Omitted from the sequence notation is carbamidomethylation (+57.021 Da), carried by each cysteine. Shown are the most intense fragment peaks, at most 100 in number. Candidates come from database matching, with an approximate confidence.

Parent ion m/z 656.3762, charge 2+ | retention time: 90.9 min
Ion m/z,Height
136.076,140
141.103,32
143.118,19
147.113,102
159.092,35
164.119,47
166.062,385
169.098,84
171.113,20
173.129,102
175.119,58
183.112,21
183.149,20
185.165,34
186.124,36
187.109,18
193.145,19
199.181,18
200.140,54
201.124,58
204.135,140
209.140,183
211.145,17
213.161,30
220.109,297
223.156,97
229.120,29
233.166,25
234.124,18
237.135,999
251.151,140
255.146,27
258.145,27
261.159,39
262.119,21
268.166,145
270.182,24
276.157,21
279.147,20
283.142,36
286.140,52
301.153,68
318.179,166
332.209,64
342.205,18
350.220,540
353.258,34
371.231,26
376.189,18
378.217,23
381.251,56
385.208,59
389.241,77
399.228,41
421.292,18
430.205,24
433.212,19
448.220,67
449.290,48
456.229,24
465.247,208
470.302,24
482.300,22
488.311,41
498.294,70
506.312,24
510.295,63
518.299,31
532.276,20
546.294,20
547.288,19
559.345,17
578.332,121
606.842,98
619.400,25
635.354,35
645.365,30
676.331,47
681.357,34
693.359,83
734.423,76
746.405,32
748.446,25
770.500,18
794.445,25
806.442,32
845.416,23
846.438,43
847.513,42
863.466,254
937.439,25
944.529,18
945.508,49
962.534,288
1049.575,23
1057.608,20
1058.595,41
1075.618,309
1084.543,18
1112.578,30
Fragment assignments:
147.113: y1
204.135: y2
318.179: y3
465.247: y4
578.332: y5
693.359: y6
806.442: y7
863.466: y8
962.534: y9
1075.618: y10
606.842: y11 2+
237.135: b2
350.220: b3
449.290: b4
506.312: b5
619.400: b6
734.423: b7
847.513: b8
186.124: y2-H2O
187.109: y2-NH3
301.153: y3-NH3
448.220: y4-NH3
676.331: y6-NH3
846.438: y8-NH3
944.529: y9-H2O
945.508: y9-NH3
1057.608: y10-H2O
1058.595: y10-NH3
332.209: b3-H2O
546.294: b10-NH3 2+
209.140: a2
421.292: a4
143.118: int. GI-CO
171.113: int. GI
185.165: int. LV-CO
213.161: int. LV
223.156: int. HL-CO
229.120: int. ID
234.124: int. FN-CO
251.151: int. HL
262.119: int. FN
270.182: int. LVG
286.140: int. GID
342.205: int. IDI
376.189: int. DIF
385.208: int. VGID
399.228: int. GIDI
Peptide: VHLVGIDIFNGK
Reliability: firm
Formula: C61H98N16O16; Share of listed intensity explained: 65%; Backbone bonds with an ion: 11 of 11; Organism: Bombyx mori; Neutral mass: 1310.738 Da
Further peaks fit a co-eluting peptide: SLGNFLYSAVNK [z=2] - b2 201.124, b3 258.145, y2 261.159, y6 681.357, y7 794.445, y10 1112.578

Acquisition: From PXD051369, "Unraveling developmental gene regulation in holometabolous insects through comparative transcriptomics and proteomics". Source organism: Bombyx mori. Conditions of this sample: material: whole animal; time: pupa, day 3 post-pupation; stage: pupa. The protease here was trypsin. Spectra were recorded on Orbitrap Exploris 480 using HCD fragmentation.